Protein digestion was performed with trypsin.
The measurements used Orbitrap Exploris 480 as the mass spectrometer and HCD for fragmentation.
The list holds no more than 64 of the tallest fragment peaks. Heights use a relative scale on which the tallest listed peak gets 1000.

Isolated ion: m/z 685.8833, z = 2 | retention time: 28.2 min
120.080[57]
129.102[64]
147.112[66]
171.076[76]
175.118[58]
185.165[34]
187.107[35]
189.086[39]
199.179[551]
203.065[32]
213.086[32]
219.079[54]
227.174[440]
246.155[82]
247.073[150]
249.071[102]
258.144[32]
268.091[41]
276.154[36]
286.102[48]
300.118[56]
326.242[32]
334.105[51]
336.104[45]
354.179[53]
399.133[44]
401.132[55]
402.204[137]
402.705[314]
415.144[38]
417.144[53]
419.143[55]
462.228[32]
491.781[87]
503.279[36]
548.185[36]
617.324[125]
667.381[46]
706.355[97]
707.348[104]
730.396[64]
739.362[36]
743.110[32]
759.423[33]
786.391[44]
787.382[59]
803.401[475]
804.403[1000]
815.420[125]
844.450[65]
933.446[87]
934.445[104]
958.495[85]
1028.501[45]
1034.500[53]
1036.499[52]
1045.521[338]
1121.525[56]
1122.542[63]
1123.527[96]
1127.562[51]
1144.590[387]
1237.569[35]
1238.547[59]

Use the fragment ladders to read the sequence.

At charge 2+, a precursor m/z of 685.8833 gives a neutral mass of 1369.752 Da.

The y ions, taken from the C-terminus, build up from water plus a proton (19.018):
y1 147.112: +128.094 = K
y2 276.154: +129.042 = E
y4 503.279: +227.125 = possibly A + R, or L/I + N, or Q + V
y5 617.324: +114.045 = N
y7 844.450: +227.126 = possibly A + R, or L/I + N, or Q + V
y8 958.495: +114.045 = N
y9 1045.521: +87.026 = S
y10 1144.590: +99.069 = V
MH+ exceeds the last y ion by 226.17, corresponding to a gap consistent with L/I + L/I

The b series is read from the N-terminus and starts from a proton (1.007):
b2 227.174: +226.167 = a gap consistent with L/I + L/I
b3 326.242: +99.068 = V

The steps fix (226.167 Da)VSN(227.126 Da)N(227.125 Da)EK, where a mass stands for residues that they leave open.

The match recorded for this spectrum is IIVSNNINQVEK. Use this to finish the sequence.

The gap of 226.167 is II, calculated 226.168.
The gap of 227.126 is NI, calculated 227.127.
The gap of 227.125 is QV, calculated 227.127.
Calculated mass 1369.757 Da; observed 1369.752 Da.

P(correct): 99%
Fragment matches: [(129.10, "y1-H2O"), (147.11, "y1"), (199.18, "a2"), (227.17, "b2"), (258.14, "y2-H2O"), (276.15, "y2"), (326.24, "b3"), (503.28, "y4"), (617.32, "y5"), (844.45, "y7"), (958.50, "y8"), (1028.50, "y9-NH3"), (1045.52, "y9"), (1127.56, "y10-NH3"), (1144.59, "y10")]